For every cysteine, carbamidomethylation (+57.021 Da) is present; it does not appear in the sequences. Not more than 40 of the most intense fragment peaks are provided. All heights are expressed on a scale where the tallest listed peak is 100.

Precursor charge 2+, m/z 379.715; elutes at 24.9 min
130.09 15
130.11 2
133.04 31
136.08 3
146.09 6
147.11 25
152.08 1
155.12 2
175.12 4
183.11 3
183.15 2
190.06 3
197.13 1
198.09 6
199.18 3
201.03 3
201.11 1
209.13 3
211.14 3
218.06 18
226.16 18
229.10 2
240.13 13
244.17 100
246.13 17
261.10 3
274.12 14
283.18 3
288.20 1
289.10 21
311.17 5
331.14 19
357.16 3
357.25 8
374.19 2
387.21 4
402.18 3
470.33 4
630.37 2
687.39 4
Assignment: AGCLIPK (98%)
Chemical formula: C33H59N9O9S; Monoisotopic mass: 757.4156 Da; Intensity explained: 83%; Source protein: Albumin (ALB, A0A3Q2I2E9); Species: Equus caballus; Stretches of unproven order: none
Peak labels:
130.09,y1-NH3
133.04,imm. C(cam)
147.11,y1
183.15,internal-IP-CO
190.06,internal-GC-CO
211.14,internal-IP
218.06,internal-GC
226.16,y2-H2O
244.17,y2
246.13,internal-CL-CO
261.10,a3
274.12,internal-CL
289.10,b3
331.14,internal-GCL
357.25,y3
374.19,a4
387.21,internal-CLI
402.18,b4
470.33,y4
630.37,y5
687.39,y6

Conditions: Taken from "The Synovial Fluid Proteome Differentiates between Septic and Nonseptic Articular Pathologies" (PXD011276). The sample derives from Equus caballus. Proteins were cut into peptides with trypsin. MS used: Q Exactive.